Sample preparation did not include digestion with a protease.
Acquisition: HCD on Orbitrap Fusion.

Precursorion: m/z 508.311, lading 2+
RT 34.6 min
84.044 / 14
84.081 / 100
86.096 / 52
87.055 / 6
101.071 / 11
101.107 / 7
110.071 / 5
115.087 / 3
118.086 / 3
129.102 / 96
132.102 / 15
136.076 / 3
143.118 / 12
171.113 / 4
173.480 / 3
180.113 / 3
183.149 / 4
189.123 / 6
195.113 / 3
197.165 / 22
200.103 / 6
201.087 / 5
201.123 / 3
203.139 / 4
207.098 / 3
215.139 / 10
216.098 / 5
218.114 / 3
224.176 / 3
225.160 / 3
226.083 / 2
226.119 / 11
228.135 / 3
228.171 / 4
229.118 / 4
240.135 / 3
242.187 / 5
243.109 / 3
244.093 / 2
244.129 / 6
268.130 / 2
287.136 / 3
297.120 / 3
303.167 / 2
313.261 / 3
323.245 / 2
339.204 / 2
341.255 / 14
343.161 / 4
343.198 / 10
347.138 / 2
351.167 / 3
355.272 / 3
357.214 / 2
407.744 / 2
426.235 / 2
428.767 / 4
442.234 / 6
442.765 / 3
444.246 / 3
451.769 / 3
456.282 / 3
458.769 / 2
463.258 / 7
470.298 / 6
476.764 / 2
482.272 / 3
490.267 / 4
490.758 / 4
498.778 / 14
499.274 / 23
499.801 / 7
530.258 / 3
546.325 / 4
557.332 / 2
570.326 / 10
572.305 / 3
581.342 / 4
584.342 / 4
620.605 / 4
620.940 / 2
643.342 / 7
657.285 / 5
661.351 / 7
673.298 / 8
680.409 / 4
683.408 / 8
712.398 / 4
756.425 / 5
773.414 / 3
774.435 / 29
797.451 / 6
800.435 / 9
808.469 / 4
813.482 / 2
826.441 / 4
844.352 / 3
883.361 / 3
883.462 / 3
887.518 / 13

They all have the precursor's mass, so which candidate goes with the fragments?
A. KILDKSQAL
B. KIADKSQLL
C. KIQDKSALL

The answer is A, KILDKSQAL. Matching b and y ions: 11 for A, 5 for B and 5 for C.

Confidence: probable
Peak annotations:
84.044  imm(Q-NH3)
84.081  imm(K-NH3)
86.096  imm(L/I)
101.071  imm(Q)
101.107  a1
132.102  y1
203.139  y2
224.176  b2-H2O
225.160  b2-NH3
242.187  b2
287.136  int. SQA
355.272  b3
357.214  int. LDK
442.765  b8 2+
444.246  int. LDKS
470.298  b4
499.801  parent-NH3 2+
546.325  y5
643.342  y6-H2O
661.351  y6
756.425  y7-H2O
774.435  y7
813.482  b7
887.518  y8
Probable second peptide in the scan: KVIDQQNGL (2+, m/z 507.78): y2 189.123, b2 228.171, y3 303.167, b3 341.255, b4 456.282, b5 584.342, b6 712.398, b7 826.441, b8 883.462